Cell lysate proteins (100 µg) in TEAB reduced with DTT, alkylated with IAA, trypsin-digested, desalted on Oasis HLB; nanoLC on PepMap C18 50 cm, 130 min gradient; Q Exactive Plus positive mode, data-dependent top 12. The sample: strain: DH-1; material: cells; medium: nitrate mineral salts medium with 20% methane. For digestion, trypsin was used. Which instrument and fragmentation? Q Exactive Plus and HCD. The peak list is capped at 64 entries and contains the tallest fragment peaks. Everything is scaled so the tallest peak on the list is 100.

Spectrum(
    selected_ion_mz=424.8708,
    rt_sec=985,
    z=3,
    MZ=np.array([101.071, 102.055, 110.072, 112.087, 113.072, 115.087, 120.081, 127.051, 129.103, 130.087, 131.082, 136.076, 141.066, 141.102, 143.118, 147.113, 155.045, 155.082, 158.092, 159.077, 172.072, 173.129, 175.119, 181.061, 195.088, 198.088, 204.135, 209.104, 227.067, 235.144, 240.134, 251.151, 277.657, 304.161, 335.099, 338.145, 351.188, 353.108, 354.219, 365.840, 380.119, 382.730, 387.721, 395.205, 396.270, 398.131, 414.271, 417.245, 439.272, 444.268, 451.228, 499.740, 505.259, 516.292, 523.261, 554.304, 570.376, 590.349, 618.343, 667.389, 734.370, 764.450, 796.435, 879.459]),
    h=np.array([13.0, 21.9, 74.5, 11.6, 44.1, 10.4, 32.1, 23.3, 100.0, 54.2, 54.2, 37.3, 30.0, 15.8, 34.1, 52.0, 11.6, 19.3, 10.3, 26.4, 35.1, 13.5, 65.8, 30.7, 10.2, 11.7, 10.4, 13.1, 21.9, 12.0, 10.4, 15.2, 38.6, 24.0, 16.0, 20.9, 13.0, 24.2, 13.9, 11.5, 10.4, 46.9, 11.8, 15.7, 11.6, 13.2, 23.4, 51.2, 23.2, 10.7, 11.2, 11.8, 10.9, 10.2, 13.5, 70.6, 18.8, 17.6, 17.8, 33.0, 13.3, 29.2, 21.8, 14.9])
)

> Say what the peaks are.
* 175.12 = y(1) +R
* 304.16 = y(2) +E
* 417.25 = y(3) +L
* 554.30 = y(4) +H
* 277.66 = y(4) 2+
* 667.39 = y(5) +L
* 796.44 = y(6) +E
* 159.08 = b(2) +GT
* 158.09 = y(1)-NH3
* 141.07 = b(2)-H2O
* 198.09 = b(3)-H2O
* 131.08 = a(2)
* 102.06 = immonium E
* 110.07 = immonium H
* 112.09 = immonium R-NH3

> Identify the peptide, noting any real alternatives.
GTGNM(ox)ELHLER
Reliability: 99%